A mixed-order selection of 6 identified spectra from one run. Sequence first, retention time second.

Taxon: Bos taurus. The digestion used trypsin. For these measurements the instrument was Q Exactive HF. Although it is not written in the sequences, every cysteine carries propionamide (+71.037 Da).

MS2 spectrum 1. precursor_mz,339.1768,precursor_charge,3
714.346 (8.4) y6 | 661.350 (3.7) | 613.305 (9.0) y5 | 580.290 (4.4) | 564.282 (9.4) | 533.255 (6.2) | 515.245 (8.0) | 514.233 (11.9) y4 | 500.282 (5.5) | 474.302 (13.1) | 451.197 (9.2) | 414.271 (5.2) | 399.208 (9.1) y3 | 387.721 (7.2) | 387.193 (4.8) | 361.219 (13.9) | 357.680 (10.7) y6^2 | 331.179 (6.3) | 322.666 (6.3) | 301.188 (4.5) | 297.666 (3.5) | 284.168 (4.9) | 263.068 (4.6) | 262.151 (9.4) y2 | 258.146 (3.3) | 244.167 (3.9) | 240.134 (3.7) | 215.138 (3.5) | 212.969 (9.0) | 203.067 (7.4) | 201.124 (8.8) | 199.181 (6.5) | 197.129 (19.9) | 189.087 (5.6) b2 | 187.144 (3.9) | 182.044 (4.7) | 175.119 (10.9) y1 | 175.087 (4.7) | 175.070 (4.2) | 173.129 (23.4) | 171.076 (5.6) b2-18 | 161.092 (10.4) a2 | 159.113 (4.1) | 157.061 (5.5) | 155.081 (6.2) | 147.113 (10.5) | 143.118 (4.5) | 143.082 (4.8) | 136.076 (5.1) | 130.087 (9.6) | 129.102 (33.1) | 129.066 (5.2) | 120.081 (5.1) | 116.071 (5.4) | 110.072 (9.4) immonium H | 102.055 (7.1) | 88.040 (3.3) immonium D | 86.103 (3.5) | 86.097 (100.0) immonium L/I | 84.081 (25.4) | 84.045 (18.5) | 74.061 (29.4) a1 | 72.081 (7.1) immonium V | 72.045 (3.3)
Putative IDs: {"TSLTVDHSR": 0.99}
RT (min): 13.0

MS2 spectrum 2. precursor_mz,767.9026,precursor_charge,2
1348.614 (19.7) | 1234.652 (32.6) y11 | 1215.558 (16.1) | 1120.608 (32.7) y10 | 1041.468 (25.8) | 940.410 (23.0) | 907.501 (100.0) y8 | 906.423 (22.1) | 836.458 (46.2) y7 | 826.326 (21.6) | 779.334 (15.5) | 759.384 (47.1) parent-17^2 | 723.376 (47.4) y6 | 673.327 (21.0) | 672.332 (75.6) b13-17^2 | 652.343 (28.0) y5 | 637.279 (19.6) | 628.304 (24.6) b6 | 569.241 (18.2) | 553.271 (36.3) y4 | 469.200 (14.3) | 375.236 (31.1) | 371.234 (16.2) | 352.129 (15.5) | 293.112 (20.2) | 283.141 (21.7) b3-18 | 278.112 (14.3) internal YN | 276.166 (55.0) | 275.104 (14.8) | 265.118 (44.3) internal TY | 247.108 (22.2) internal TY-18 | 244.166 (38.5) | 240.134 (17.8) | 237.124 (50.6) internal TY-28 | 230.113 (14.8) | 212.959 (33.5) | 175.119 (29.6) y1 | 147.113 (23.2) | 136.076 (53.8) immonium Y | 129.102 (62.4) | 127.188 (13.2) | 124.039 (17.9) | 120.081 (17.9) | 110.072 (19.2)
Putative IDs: {"DGKNNVAIAVTYNR": 0.99}
RT (min): 33.6

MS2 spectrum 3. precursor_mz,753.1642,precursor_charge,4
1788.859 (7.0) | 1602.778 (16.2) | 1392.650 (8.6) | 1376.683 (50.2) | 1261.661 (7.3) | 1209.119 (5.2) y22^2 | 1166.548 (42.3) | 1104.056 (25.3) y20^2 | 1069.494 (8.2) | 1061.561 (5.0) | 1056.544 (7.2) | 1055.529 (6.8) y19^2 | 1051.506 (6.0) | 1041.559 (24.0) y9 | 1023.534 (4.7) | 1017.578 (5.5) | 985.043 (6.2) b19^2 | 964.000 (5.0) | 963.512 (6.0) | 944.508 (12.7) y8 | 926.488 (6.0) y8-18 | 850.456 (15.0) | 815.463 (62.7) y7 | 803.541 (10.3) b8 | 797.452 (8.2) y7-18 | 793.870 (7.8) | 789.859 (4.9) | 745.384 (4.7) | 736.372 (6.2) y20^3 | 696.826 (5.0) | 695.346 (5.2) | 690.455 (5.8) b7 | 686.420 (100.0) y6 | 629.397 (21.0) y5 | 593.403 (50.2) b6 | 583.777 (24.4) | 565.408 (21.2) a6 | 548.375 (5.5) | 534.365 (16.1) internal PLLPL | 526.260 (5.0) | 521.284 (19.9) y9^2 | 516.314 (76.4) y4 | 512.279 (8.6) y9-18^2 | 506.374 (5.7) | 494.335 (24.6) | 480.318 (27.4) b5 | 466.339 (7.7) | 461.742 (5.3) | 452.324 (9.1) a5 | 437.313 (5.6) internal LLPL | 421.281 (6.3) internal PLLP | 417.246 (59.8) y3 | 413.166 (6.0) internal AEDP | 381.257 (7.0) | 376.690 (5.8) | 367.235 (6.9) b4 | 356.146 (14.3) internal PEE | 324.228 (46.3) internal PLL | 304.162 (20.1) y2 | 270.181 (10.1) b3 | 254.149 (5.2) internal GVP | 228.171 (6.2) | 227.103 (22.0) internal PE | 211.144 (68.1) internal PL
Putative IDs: {"LGVPLLPLPPTVYHGVAEDPEEGLVLER": 0.99}
RT (min): 80.0

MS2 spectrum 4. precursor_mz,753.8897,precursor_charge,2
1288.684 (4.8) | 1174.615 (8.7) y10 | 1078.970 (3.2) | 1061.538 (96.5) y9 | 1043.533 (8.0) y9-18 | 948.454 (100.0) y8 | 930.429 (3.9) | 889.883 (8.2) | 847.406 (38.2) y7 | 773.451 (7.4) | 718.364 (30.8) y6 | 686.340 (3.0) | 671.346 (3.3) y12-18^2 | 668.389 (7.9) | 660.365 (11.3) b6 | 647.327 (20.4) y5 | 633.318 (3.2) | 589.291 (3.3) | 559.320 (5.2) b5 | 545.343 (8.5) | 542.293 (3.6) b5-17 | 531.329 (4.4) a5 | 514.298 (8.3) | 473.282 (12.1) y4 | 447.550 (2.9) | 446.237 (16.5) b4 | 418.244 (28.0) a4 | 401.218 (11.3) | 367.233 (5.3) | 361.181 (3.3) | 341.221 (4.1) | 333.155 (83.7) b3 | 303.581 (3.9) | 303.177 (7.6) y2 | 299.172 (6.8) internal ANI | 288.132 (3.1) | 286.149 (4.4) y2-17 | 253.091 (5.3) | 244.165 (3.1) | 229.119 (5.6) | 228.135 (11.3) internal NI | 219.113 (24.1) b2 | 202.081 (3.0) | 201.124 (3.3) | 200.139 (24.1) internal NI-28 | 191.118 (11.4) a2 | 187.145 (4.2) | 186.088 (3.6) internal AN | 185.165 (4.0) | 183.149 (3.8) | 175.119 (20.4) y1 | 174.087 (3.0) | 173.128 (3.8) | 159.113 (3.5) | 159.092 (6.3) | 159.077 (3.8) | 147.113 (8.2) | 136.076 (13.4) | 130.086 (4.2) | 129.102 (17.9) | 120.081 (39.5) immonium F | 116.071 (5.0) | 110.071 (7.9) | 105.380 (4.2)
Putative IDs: {"FANILTEACGLQR": 0.99}
RT (min): 58.5

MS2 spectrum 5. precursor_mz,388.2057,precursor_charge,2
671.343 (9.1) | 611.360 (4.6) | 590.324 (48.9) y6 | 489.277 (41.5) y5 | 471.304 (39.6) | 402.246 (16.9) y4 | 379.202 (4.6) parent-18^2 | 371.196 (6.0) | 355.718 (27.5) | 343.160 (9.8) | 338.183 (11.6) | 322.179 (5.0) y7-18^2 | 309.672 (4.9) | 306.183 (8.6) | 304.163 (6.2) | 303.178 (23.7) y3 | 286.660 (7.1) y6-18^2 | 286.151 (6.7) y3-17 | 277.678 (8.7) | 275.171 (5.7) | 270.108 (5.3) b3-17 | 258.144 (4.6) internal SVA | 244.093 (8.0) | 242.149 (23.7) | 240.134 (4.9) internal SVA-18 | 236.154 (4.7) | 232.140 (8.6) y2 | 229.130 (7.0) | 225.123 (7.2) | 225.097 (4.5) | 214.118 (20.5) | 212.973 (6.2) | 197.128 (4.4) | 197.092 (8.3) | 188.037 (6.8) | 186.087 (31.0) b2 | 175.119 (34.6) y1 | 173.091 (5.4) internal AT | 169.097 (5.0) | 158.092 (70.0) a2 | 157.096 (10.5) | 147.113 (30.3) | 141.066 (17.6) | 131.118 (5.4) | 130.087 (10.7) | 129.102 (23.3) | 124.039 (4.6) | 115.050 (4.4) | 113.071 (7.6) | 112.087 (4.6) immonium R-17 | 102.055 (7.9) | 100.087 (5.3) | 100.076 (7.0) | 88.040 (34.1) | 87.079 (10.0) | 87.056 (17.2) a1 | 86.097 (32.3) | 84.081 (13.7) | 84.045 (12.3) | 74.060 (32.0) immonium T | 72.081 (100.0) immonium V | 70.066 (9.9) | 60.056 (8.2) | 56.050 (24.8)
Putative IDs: {"NATSVAGR": 0.99}
RT (min): 8.8

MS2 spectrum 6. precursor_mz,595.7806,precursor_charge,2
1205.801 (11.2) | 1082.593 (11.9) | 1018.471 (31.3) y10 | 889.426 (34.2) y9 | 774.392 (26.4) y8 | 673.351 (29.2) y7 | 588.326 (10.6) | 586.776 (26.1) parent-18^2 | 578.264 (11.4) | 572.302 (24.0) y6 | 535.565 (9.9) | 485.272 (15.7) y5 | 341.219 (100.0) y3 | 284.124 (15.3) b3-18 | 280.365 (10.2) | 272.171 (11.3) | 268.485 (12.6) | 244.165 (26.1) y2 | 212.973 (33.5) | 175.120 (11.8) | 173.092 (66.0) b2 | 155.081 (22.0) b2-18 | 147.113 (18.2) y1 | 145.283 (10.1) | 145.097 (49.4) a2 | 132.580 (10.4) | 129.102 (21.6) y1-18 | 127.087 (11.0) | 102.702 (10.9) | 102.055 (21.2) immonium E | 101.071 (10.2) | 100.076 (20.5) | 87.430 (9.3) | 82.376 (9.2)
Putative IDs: {"ATEDTTSGSPPK": 0.99}
RT (min): 9.6